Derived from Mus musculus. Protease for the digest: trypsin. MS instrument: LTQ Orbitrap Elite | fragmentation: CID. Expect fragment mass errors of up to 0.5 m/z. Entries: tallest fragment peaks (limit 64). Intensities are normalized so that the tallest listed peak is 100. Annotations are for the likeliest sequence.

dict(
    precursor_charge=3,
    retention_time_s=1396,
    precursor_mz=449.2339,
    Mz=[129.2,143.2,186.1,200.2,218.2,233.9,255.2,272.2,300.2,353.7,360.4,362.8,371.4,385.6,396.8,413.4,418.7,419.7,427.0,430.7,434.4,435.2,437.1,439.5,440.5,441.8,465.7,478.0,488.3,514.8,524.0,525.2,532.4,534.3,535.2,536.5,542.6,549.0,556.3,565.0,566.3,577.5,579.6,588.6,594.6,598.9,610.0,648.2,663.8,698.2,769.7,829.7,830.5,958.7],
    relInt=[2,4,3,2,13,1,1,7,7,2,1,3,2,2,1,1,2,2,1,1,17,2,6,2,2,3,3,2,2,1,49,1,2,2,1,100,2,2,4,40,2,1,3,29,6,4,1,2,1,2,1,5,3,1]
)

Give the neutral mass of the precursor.
First m/z − 1.00728, then × 3: 1344.680 Da.

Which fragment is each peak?
129.2 is y1-H2O | 143.2 is a1 | 218.2 is y2 | 272.2 is a2 | 300.2 is b2 | 488.3 is y8^2 | 524.0 is y9^2 | 565.0 is b9^2 | 588.6 is y10^2

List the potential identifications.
{"(+57.02)-IEAQNRPFDAK": "85%"}

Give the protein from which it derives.
Myosin-2 (Myh2, G3UW82), residues 25 to 35.

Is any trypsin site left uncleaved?
None.